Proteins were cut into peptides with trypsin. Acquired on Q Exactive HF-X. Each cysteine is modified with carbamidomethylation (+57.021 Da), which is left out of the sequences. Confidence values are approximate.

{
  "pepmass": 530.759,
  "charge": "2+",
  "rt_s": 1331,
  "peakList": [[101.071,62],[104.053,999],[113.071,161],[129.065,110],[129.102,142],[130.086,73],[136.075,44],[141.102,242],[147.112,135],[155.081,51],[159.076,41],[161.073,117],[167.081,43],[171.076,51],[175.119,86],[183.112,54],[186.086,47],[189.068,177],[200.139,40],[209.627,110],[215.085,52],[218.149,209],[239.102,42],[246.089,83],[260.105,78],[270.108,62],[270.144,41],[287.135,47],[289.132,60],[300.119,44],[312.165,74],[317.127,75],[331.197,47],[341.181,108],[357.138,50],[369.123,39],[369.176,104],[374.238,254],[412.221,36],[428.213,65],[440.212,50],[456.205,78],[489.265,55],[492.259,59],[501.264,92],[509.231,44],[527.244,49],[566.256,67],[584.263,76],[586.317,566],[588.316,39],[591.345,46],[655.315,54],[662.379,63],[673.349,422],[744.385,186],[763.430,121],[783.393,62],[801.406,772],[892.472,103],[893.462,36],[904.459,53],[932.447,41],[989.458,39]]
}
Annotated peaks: {"104.05": "immonium M", "801.41": "y9", "586.32": "y6", "673.35": "y7", "374.24": "y4", "218.15": "y2", "744.39": "y8", "189.07": "internal GM", "129.10": "y1-H2O", "147.11": "y1", "161.07": "internal GM-CO", "129.07": "b2", "369.18": "internal PDGV", "246.09": "internal GMG", "260.11": "b3", "317.13": "b4", "130.09": "y1-NH3", "101.07": "a2", "783.39": "y9-H2O", "270.11": "internal PDG", "289.13": "a4", "489.27": "y5", "357.14": "internal SPDG", "440.21": "internal PDGVA", "300.12": "internal SPD", "932.45": "y10", "159.08": "internal AS", "200.14": "y2-H2O"}
Likeliest peptide: AGMGASPDGVAK
Match confidence: 99%
Other candidates: -
Share of listed intensity explained: 67%; Backbone bonds with an ion: 9 of 11; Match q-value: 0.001; Observed mass: 1059.503 Da; Order taken from the database: A1-G2, G9-V10